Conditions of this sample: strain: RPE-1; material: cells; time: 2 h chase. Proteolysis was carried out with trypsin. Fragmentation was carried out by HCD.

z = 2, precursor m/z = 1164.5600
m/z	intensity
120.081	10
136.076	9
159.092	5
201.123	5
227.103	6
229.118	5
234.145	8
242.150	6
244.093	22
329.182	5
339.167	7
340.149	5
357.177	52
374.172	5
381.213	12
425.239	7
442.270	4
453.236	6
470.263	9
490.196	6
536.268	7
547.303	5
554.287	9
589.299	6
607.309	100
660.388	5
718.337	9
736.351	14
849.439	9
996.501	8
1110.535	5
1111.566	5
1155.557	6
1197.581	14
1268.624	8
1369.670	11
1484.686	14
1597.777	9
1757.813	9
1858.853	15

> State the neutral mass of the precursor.
2327.105 Da; that is (m/z − 1.00728) times 2.

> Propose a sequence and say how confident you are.
QDLITC(cam)LDTASNFLEPEFSK (near certain, 99%)

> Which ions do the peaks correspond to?
immonium F = 120.081, int. DL-CO = 201.123, int. EP = 227.103, int. DL = 229.118, y2 = 234.145, b2 = 244.093, a3 = 329.182, b3-H2O = 339.167, b3-NH3 = 340.149, b3 = 357.177, int. PEF = 374.172, y3 = 381.213, b4-NH3 = 453.236, b4 = 470.263, int. TC(cam)LD = 490.196, b5-NH3 = 554.287, y5-H2O = 589.299, y5 = 607.309, y6-H2O = 718.337, y6 = 736.351, y7 = 849.439, y8 = 996.501, precursor-H2O(2+) = 1155.557, y10 = 1197.581, y11 = 1268.624, y12 = 1369.670, y13 = 1484.686, y14 = 1597.777, y15 = 1757.813, y16 = 1858.853

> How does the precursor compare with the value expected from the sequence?
theoretical_mz=1164.5568; error=+2.7 ppm.

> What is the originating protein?
Discoidin, CUB and LCCL domain-containing protein 2 (DCBLD2, Q96PD2), residues 190 to 209.

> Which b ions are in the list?
b2, b3 and b4.

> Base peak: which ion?
The ion y5 accounts for m/z 607.309: the last 5 residues (PEFSK), charge 1+.